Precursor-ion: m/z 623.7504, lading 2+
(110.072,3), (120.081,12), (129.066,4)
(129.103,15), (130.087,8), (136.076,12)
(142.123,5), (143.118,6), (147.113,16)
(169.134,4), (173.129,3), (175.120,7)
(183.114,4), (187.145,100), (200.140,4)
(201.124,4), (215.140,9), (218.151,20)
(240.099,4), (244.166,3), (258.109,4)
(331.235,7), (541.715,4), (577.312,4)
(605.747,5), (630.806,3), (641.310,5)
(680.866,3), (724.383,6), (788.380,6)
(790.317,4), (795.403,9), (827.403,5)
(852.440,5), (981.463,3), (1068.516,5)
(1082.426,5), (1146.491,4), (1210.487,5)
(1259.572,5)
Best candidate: FGETMEMMDR (prob. 0.35)
Precursor neutral mass: 1245.486 Da
Annotation: y1 (175.12), imm F (120.08)

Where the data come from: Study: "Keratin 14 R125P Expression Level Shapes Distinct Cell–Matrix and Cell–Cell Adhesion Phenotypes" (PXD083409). Organism(s): Homo sapiens. Sample conditions: material: integrin adhesion complexes from keratinocytes; time: 72 h culture; extract: DTBP-crosslinked integrin adhesion complex isolation, in-gel trypsin digestion. Cleaved with trypsin. What were the spectra measured on? Q Exactive HF.